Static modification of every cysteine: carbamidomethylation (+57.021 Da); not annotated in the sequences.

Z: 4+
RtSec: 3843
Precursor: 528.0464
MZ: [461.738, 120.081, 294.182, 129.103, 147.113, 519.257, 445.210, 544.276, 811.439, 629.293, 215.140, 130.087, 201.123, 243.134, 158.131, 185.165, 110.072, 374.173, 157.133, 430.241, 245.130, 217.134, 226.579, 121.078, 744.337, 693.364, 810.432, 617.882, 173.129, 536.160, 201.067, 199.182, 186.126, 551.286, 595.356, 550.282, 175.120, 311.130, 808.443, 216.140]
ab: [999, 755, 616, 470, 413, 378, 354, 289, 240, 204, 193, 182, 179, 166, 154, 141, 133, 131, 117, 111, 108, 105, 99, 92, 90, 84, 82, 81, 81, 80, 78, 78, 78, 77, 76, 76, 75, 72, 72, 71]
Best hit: TCNCILIVLDAIKPITHK
Conf.: 60%
Interpreted peaks: 147.113 = y1 | 595.356 = y5 | 617.882 = y11^2+ | 536.160 = b4 | 129.103 = y1-H2O | 130.087 = y1-NH3 | 110.072 = imm H

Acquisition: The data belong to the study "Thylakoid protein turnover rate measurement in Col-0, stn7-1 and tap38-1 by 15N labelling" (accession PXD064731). Origin (species): Arabidopsis thaliana. Sample details: strain: Col-0; genotype: wild type; treatment: 15N metabolic labelling. Proteolysis: trypsin. Instrument: Orbitrap Exploris 240, HCD.